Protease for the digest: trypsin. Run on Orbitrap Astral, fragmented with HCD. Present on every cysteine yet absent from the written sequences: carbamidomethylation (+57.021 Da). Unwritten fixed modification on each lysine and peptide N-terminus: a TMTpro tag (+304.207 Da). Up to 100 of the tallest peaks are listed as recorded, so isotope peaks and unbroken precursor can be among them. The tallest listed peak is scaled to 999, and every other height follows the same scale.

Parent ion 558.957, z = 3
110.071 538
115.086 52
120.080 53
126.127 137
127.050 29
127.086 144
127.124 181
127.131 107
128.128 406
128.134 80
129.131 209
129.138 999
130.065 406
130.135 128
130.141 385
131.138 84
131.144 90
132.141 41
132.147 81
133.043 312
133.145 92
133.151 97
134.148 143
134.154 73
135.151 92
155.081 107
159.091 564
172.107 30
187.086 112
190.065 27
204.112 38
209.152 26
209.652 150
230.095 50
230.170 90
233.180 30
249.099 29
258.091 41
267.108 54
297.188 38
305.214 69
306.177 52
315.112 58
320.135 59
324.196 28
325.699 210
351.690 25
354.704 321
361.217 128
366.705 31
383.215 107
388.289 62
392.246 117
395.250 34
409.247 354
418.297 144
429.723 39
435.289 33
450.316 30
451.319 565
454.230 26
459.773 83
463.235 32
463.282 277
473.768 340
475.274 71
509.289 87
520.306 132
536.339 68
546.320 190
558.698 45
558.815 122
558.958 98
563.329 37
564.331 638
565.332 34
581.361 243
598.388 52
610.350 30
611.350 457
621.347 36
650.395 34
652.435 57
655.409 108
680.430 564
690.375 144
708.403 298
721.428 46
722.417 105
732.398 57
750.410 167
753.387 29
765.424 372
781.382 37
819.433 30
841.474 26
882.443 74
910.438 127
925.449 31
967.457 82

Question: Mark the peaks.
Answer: [(451.319, "y1"), (611.350, "y2"), (306.177, "y2++"), (708.403, "y3"), (354.704, "y3++"), (765.424, "y4"), (383.215, "y4++"), (925.449, "y5"), (463.235, "y5++"), (392.246, "b1"), (463.282, "b2"), (564.331, "b3"), (750.410, "b4"), (910.438, "b5"), (967.457, "b6"), (546.320, "b3-H2O"), (732.398, "b4-H2O"), (435.289, "a2"), (536.339, "a3"), (722.417, "a4"), (882.443, "a5"), (558.958, "prec+++"), (127.086, "internal GP-CO"), (155.081, "internal GP"), (230.095, "internal PC-CO"), (258.091, "internal PC"), (315.112, "internal CGP"), (133.043, "imm(C(cam))"), (159.091, "imm(W)"), (305.214, "intact tag"), (126.127, "tag reporter"), (127.124, "tag reporter"), (127.131, "tag reporter"), (128.128, "tag reporter"), (128.134, "tag reporter"), (129.131, "tag reporter"), (129.138, "tag reporter"), (130.135, "tag reporter"), (130.141, "tag reporter"), (131.138, "tag reporter"), (131.144, "tag reporter"), (132.141, "tag reporter"), (132.147, "tag reporter"), (133.145, "tag reporter"), (133.151, "tag reporter"), (134.148, "tag reporter"), (134.154, "tag reporter"), (135.151, "tag reporter"), (565.332, "b3 13C")]

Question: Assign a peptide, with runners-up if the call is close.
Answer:
- SATWCGPCK: near certain

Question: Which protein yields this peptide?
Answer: Thioredoxin (TXN, P10599), residues 28 to 36.